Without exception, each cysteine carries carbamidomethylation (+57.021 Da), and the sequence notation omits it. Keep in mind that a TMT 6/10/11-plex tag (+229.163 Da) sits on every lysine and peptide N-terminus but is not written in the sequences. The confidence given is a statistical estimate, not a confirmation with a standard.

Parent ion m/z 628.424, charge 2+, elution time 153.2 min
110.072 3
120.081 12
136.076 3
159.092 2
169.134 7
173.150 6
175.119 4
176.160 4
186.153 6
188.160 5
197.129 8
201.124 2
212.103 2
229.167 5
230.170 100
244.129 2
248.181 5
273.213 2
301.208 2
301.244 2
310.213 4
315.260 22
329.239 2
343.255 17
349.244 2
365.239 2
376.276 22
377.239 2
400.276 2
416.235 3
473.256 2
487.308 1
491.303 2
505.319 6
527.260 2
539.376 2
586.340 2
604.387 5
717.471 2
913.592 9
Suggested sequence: IPVIVEK
Est. probability: 98%
Mods: only the fixed ones
Formula: C54[13C]8H108N10[15N]2O14
Monoisotopic mass: 1254.8317 Da
Bonds covered: 5 of 6
Measured neutral mass: 1254.833 Da
Order not shown by the fragments: P2-V3
What each peak is: {"y1 +K": 376.28, "y2 +E": 505.32, "y3 +V": 604.39, "y4 +I": 717.47, "y6 +PV": 913.59, "b1 +I": 343.26, "b3 +PV": 539.38, "y2-H2O": 487.31, "a1": 315.26, "PVI internal": 310.21, "intact tag": 230.17}

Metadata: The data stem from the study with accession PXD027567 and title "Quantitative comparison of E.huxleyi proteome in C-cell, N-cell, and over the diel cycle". Sample from Emiliania huxleyi. The proteins had been digested by trypsin. The peptide ions were fragmented by HCD; the mass spectrometer was Q Exactive HF.